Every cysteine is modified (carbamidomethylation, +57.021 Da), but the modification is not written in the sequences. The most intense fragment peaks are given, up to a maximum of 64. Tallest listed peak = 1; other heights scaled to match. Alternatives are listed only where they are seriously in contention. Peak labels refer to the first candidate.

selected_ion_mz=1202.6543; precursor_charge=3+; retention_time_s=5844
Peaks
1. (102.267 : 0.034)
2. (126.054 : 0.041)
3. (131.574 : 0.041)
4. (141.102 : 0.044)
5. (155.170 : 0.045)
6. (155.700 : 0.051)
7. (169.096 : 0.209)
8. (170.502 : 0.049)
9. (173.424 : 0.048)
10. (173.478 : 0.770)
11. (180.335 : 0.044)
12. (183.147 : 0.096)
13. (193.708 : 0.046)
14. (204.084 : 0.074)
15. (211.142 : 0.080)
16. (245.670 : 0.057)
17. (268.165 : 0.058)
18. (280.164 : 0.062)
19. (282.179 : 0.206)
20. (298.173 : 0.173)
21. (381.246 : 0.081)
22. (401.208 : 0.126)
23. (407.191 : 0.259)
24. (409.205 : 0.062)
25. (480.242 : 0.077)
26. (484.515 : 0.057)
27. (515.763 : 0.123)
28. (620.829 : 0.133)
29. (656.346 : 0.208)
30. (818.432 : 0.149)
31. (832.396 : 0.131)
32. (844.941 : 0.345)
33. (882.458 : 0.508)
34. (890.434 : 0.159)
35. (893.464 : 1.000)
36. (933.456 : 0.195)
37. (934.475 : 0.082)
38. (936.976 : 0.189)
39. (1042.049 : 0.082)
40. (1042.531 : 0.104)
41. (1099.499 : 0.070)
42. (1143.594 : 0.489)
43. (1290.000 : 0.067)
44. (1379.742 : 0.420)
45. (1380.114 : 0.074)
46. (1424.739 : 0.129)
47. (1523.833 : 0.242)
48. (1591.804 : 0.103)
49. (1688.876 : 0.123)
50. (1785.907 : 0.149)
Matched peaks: y3 +PER 401.208; y8 882.458; y13 1379.742; y15 +PD 1591.804; y16 +P 1688.876; y16(2+) 844.941; y17 +P 1785.907; y17(2+) 893.464; y18(2+) +S 936.976; y20(2+) +PI 1042.049; b9 818.432; b10 +D 933.456; b12 +PL 1143.594; b16 1523.833; a3 268.165; int. PA-CO 141.102; int. PA 169.096; int. PL-CO 183.147; int. PL 211.142; int. PIS-H2O 280.164; int. LPA 282.179; int. PIS 298.173; int. PALV 381.246; int. PPPD 407.191; int. PDPV 409.205; int. PPAVD 480.242
Suggested sequence: TPPASPPAVDPLPALVPISPPPDPVTSLPPSSLPER (prob. 90%)
Modified residues: none
Chemical formula: C166H265N39O50
Monoisotopic mass: 3604.9393 Da
Error: +0.5 ppm
Explained intensity: 68%
Order taken from the database: T1-V9, P11-L12, P13-V16, P17-I18, P22-D23, P24-L28, P29-L33, P34-R36

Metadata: Organism of origin: Labeo rohita. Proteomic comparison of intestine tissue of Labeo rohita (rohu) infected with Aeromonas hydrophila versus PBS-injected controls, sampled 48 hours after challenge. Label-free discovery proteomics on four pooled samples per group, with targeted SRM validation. Digestion enzyme: trypsin. Instrument = Orbitrap Fusion; fragmentation = HCD.